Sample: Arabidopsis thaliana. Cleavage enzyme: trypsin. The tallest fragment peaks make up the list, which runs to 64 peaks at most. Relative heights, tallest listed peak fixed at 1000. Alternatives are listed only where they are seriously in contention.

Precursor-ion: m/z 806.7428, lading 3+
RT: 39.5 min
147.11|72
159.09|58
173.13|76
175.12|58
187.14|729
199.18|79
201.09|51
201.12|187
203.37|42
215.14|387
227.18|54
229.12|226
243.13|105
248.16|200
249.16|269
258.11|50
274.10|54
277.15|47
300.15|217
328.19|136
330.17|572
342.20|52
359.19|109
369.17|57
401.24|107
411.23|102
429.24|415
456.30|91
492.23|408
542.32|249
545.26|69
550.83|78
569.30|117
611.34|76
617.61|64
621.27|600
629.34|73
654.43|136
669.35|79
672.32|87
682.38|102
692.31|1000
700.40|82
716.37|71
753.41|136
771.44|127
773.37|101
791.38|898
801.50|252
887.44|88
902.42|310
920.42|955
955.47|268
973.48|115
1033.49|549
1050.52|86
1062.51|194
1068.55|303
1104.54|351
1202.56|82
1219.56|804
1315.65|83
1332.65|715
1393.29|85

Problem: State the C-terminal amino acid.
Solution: K, that is, lysine.

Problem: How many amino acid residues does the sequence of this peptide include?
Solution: Peptide length = 23 residues.

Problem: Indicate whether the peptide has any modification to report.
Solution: No, nothing to report.

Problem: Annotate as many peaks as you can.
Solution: y1 +K 147.11; y2 +T 248.16; y4 +DE 492.23; y5 +E 621.27; y6 +A 692.31; y7 +V 791.38; y8 +E 920.42; y9 +L 1033.49; y10 +A 1104.54; y11 +D 1219.56; y12 +I 1332.65; b2 +TI 215.14; b3 +D 330.17; b4 +V 429.24; b5 +L 542.32; b6 +S 629.34; b7 +A 700.40; b8 +A 771.44; b10 +DS 973.48; y3-H2O 359.19; y7-H2O 773.37; y8-H2O 902.42; y11-NH3 1202.56; b4-H2O 411.23; b6-H2O 611.34; b7-H2O 682.38; b8-H2O 753.41; b10-H2O 955.47; b11-H2O 1068.55; a2 187.14; a4 401.24; internal LS-CO 173.13; internal II-CO 199.18; internal AE 201.09; internal LS 201.12; internal II 227.18; internal ID 229.12; internal LE 243.13; internal AAD 258.11; internal ADS 274.10; internal IDA 300.15; internal IDV 328.19; internal IID 342.20

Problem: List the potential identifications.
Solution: TIDVLSAADSIIDALEVAEDETK (confident, 99%)

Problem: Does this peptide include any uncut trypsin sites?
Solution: There are none.